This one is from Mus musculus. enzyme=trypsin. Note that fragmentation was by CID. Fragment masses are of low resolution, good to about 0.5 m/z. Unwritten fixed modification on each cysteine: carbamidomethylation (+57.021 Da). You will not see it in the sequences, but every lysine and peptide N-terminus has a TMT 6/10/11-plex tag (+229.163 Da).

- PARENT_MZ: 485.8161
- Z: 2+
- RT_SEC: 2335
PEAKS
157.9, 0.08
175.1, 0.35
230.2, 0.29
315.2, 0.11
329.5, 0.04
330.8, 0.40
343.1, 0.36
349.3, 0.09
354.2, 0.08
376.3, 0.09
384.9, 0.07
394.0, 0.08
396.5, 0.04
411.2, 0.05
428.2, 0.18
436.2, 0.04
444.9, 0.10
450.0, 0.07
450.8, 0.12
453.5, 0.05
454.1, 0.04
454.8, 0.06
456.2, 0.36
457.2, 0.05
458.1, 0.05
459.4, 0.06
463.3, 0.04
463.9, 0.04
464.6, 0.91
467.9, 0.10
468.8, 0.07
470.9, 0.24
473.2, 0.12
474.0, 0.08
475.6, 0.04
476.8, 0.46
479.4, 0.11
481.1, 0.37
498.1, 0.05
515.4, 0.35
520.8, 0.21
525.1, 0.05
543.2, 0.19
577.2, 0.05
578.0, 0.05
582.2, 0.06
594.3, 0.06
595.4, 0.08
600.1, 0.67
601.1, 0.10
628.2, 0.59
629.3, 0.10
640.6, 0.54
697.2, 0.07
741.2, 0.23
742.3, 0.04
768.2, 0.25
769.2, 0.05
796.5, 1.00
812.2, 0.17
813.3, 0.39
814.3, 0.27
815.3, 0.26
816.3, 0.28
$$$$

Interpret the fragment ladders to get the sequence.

Precursor (2+) at m/z 485.8161: neutral mass 969.618 Da.

The b ladder begins at 1.007 (a proton) and is read from the N-terminus:
b1 343.1: +342.1 = L/I with the terminal +229.16
b2 456.2: +113.1 = L/I
b3 543.2: +87.0 = S
b4 600.1: +56.9 = G
b5 697.2: +97.1 = P
b6 796.5: +99.3 = V
Taking water and the last b ion from MH+ leaves 156.1 = R

The matched peptide reads LISGPVR and has a calculated mass of 969.617 Da. Telling L from I takes more than these masses.

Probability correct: 0.95
Identified fragments:
- y(1)-17, 157.9
- y(1), 175.1
- a(1), 315.2
- b(1), 343.1
- y(3)-17, 354.2
- y(4)-17, 411.2
- y(4) or a(2), 428.2
- b(2), 456.2
- b(2) M+1, 457.2
- parent-18(2+), 476.8
- y(5)-17, 498.1
- a(3) or y(5), 515.4
- b(3)-18, 525.1
- b(3), 543.2
- b(4)-18, 582.2
- b(4), 600.1
- b(4) M+1, 601.1
- y(6), 628.2
- y(6) M+1, 629.3
- b(5), 697.2
- b(6), 796.5